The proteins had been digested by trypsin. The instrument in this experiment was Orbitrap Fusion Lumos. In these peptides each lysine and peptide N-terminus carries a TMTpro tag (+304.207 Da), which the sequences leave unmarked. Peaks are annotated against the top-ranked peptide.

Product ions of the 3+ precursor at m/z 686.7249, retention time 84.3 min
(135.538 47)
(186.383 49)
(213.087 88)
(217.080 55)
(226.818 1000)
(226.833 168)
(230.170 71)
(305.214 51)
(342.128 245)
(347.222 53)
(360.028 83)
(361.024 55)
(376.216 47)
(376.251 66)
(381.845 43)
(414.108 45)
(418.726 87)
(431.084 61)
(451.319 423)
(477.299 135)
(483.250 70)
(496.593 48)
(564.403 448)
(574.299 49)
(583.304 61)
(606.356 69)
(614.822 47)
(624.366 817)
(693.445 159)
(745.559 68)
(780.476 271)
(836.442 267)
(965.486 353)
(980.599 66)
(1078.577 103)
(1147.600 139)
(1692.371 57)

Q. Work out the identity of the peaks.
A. 213.087 -> int PN(+0.98); 217.080 -> int SE; 305.214 -> tag ion; 342.128 -> int PN(+0.98)E; 347.222 -> y3++; 376.251 -> b1; 451.319 -> y1; 477.299 -> b2; 564.403 -> y2; 606.356 -> b3-H2O; 624.366 -> b3; 693.445 -> y3; 780.476 -> y4; 836.442 -> b5; 965.486 -> b6; 980.599 -> y6; 1078.577 -> b7; 1147.600 -> b8-H2O

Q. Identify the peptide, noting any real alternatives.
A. ATFPN(+0.98)ELSLSELK 95%

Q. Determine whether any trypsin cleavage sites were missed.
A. Count: 0.

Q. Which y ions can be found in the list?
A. y1, y2, y3, y4 and y6.

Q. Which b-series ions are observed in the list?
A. b1, b2, b3, b5, b6 and b7.